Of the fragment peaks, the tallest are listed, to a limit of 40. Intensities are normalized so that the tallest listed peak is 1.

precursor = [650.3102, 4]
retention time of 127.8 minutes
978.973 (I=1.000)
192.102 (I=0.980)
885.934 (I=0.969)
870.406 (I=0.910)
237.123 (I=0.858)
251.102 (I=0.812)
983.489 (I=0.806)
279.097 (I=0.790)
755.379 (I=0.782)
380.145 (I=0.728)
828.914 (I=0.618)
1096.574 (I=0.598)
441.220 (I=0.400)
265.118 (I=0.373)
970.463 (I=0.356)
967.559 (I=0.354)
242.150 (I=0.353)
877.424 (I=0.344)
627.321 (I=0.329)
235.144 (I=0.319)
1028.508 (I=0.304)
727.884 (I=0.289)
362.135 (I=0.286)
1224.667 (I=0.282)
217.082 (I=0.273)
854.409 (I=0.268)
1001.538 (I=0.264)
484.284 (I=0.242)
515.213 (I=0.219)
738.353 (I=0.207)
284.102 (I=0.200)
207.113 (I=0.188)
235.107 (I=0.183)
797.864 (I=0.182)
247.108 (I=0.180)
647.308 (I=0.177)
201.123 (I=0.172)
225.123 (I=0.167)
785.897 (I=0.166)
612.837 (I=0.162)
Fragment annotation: 441.220 (y(3)) | 627.321 (y(5)) | 755.379 (y(6)) | 870.406 (y(7)) | 983.489 (y(8)) | 1096.574 (y(9)) | 1224.667 (y(10)) | 612.837 (y(10)++) | 727.884 (y(12)++) | 828.914 (y(14)++) | 885.934 (y(15)++) | 978.973 (y(16)++) | 1028.508 (y(17)++) | 265.118 (b(2)) | 380.145 (b(3)) | 738.353 (y(6)-NH3) | 877.424 (y(15)-NH3++) | 970.463 (y(16)-NH3++) | 247.108 (b(2)-H2O) | 362.135 (b(3)-H2O) | 237.123 (a(2)) | 217.082 (internal TD) | 251.102 (internal DY-CO) | 279.097 (internal DY)
Best hit: YTDYVWNSDTEKLIDQSVHER
Probability correct: 99%
Alternatives: n/a
Formula: C114H168N30O40 | Matched intensity: 74% | Backbone bonds with an ion: 14 of 20 | Source protein: Basic membrane protein A (bmpA, Q8KDL1) | Species: Chlorobaculum tepidum

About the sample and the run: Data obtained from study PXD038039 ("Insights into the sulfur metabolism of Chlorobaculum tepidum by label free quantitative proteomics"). The sample material stems from Chlorobaculum tepidum TLS. Recorded for this sample: material: whole cell lysate; time: 40 hours post incubation. Peptides were generated by digestion with trypsin. Dissociation method: HCD.